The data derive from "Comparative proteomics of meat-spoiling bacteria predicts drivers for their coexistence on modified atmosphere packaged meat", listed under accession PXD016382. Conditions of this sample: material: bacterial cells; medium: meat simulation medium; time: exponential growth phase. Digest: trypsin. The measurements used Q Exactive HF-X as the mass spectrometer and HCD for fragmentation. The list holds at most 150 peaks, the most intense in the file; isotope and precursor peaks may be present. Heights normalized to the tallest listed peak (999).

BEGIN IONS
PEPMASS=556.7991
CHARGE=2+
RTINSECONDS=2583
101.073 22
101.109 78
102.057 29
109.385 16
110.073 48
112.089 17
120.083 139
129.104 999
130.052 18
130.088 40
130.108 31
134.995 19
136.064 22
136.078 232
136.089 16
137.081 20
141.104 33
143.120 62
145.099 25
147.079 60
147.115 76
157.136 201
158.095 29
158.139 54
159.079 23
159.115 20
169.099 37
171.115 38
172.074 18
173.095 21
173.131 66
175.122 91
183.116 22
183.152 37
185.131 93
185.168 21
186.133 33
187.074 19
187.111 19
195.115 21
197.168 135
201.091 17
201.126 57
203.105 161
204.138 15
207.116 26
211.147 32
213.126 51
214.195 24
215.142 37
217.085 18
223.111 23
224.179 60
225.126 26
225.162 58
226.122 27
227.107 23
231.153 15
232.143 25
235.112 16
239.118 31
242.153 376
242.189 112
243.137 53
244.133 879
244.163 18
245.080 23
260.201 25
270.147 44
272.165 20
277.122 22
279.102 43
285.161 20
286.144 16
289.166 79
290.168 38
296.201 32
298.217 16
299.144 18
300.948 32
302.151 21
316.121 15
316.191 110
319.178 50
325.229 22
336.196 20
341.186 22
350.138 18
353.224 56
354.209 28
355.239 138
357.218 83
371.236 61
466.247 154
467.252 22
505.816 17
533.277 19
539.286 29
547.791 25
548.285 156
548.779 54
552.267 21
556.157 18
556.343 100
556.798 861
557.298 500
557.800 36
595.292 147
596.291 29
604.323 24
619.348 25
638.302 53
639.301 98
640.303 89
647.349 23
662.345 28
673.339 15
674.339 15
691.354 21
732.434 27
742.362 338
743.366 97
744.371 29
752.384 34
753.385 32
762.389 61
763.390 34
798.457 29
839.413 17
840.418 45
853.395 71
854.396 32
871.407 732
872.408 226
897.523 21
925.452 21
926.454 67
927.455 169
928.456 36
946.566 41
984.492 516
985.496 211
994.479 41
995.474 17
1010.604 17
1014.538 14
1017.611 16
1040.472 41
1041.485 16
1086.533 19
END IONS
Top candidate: KLEFEFSGR (secure, 99%)
Modifications: none
Calculated mass: 1111.5662 Da
Precursor mass error: +15.7 ppm
Source protein: N-acetyltransferase (BTBSAS_220023, A0A1D2L9X4)
Species: Brochothrix thermosphacta
Observed mass: 1111.584 Da
Residues whose order the peaks leave open: none
Peak identities:
- 175.122: y1 +R
- 232.143: y2 +G
- 319.178: y3 +S
- 466.247: y4 +F
- 595.292: y5 +E
- 742.362: y6 +F
- 871.407: y7 +E
- 984.492: y8 +L
- 242.189: b2 +KL
- 371.236: b3 +E
- 647.349: b5 +FE
- 158.095: y1-NH3
- 302.151: y3-NH3
- 853.395: y7-H2O
- 224.179: b2-H2O
- 225.162: b2-NH3
- 353.224: b3-H2O
- 354.209: b3-NH3
- 101.109: a1
- 214.195: a2
- 547.791: prec-H2O^2+
- 548.285: prec-NH3^2+
- 556.798: prec^2+
- 102.057: imm(E)
- 112.089: imm(R-NH3)
- 120.083: imm(F)
- 467.252: y4 isotope
- 557.298: prec^2+ isotope
- 557.800: prec^2+ 2nd isotope
- 596.291: y5 isotope
- 743.366: y6 isotope
- 744.371: y6 2nd isotope
- 854.396: y7-H2O isotope
- 872.408: y7 isotope
- 985.496: y8 isotope